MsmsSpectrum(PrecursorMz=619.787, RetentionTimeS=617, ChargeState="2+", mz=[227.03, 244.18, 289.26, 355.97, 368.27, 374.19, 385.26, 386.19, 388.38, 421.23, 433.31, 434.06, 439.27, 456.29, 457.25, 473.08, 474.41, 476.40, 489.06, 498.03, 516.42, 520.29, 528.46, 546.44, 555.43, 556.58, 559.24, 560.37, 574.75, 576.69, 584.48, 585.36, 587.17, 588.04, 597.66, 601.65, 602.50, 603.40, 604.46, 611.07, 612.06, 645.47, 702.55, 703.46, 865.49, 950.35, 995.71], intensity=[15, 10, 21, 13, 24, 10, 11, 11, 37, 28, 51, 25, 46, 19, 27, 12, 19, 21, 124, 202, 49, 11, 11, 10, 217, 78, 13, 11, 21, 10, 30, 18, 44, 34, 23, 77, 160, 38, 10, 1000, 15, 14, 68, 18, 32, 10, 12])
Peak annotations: 289.26 -> y2 +NR | 388.38 -> y3 +V | 516.42 -> y4 +K | 702.55 -> y6 +GE | 865.49 -> y7 +Y | 433.31 -> y7(2+) | 498.03 -> y8(2+) +E | 555.43 -> y9(2+) +D | 489.06 -> y8-H2O(2+) | 611.07 -> prec-H2O(2+) | 703.46 -> y6 13C
Best match: EDEYGEKVNR (confidence 0.99)
Calculated monoisotopic mass: 1237.5575 Da; Cleavages seen: 7 of 9; Precursor neutral mass: 1237.559 Da; Residues the ladder does not order: G5-E6, N9-R10

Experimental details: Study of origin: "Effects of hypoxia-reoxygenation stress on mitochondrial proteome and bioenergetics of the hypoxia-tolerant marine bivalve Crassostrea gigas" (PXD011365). Material from Magallana gigas was analysed. Experimental condition: material: gill mitochondria. Digested with trypsin. For these spectra the fragmentation method was CID. Fragment tolerance: 0.5 m/z.